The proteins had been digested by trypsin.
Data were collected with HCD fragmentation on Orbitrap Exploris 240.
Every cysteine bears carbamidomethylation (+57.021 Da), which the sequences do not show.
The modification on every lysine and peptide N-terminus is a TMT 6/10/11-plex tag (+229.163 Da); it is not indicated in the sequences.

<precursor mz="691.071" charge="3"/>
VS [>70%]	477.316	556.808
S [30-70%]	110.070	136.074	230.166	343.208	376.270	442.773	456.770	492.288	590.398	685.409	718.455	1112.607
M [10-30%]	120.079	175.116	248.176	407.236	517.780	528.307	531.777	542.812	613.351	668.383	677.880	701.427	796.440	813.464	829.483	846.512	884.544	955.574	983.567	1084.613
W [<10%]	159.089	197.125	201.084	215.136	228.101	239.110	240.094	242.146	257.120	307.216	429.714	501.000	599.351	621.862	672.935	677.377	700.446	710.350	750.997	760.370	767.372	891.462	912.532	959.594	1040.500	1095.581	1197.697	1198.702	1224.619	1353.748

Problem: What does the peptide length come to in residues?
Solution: 14 residues.

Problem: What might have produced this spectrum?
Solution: RLADQVAEIQQLTK - 99%

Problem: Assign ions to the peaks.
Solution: internal LT-H2O 197.125, internal AE 201.084, internal LT 215.136, tag ion 230.166, internal IQ 242.146, internal QQ 257.120, b4++ 343.208, y1 376.270, b5++ 407.236, b6++ 456.770, y2 477.316, b7++ 492.288, b8++ 556.808, y3 590.398, b9++ 613.351, b4-NH3 668.383, b10++ 677.377, b10++ isotope 677.880, b4 685.409, y4-H2O 700.446, y4-NH3 701.427, y4 718.455, b5-NH3 796.440, b5 813.464, y5-NH3 829.483, y5 846.512, a6 884.544, b6 912.532, a7 955.574, y6 959.594, b7 983.567, a8 1084.613, b8-NH3 1095.581, b8 1112.607, b10 1353.748

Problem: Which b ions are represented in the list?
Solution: b4, b5, b6, b7, b8, b9 and b10.